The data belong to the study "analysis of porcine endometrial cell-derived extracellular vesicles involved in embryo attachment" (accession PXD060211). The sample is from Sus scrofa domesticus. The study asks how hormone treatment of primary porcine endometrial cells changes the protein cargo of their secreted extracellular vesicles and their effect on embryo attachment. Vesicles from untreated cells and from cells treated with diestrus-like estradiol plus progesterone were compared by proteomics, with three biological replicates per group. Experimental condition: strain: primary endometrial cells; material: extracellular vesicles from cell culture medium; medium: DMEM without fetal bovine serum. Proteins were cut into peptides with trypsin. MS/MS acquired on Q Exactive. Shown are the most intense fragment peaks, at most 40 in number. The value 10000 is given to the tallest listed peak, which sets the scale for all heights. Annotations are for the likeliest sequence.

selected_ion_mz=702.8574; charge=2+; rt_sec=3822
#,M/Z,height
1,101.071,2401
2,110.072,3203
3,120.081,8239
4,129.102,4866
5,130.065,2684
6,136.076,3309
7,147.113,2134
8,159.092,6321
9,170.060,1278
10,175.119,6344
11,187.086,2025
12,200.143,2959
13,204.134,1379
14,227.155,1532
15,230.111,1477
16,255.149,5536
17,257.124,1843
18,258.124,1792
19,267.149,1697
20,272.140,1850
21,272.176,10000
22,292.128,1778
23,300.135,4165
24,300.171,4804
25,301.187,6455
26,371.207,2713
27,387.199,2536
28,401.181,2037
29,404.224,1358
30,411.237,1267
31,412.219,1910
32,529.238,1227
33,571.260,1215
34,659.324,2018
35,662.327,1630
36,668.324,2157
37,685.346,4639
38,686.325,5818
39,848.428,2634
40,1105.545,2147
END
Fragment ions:
y1 +K	147.113
y2 +G	204.134
y3 +P	301.187
y7	848.428
y9 +AW	1105.545
b2 +WL	300.171
b3 +A	371.207
y1-18	129.102
y4-18	411.237
y4-17	412.219
a2	272.176
imm(Q)	101.071
imm(Y)	136.076
imm(W)	159.092
Proposed sequence: WLAWYQQQPGK, firm
PTMs: none
Molecular formula: C68H93N17O16
Theoretical neutral mass: 1403.6986 Da
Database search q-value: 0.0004
Observed mass: 1403.700 Da
Order not fixed by the main ion series: W1-L2, Y5-Q8